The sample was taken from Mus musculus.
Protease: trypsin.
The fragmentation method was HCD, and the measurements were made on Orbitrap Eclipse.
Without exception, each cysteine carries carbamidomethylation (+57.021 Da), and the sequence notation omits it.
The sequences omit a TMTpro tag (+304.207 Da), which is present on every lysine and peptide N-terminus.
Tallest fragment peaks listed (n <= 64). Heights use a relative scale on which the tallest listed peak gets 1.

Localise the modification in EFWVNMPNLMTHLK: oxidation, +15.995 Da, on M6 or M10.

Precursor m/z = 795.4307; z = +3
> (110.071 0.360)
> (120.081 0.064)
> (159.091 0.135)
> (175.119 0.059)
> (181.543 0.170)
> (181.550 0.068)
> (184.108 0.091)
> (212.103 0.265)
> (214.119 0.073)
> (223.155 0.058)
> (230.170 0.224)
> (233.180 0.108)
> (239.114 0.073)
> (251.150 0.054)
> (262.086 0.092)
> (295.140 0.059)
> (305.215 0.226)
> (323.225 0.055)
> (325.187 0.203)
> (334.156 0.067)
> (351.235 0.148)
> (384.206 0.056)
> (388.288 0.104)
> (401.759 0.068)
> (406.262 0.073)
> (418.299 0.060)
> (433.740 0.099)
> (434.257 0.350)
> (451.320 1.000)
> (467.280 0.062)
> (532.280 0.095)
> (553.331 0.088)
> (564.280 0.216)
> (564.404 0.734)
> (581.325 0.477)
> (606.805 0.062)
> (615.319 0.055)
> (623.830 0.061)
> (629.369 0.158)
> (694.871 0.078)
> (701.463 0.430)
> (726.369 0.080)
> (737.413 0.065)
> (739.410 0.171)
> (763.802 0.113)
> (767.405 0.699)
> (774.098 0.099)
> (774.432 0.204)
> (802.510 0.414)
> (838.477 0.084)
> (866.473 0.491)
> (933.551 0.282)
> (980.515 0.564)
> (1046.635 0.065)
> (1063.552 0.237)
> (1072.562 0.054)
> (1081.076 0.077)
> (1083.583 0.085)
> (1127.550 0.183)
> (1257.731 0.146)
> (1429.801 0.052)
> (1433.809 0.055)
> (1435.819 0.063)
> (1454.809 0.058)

The modification lies on M6, hence EFWVNM(+15.99)PNLMTHLK. Fits M6, not M10: y8^2+ at 629.369, y5 at 933.551 and b6 at 1127.550.

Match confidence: 99%
Annotation: 451.320: y1; 564.404: y2; 767.405: b3; 980.515: b5; 866.473: b4; 581.325: b2; 701.463: y3; 802.510: y4; 110.071: imm(H); 434.257: b1; 933.551: y5; 212.103: internal-PN; 1063.552: b6-CH4SO; 305.215: whole tag; 774.432: p-CH4SO^3+ 13C; 325.187: internal-PNL; 1127.550: b6; 739.410: a3; 629.369: y8^2+; 351.235: y3^2+; 1257.731: y8; 159.091: imm(W); 774.098: p-CH4SO^3+; 262.086: internal-NM(+15.99); 184.108: internal-PN-CO; 553.331: a2; 838.477: a4; 239.114: internal-TH; 214.119: internal-VN; 406.262: a1; 401.759: y4^2+; 334.156: internal-FW; 1046.635: y6; 120.081: imm(F); 467.280: y5^2+; 223.155: internal-HL-CO; 1454.809: y10-CH4SO; 251.150: internal-HL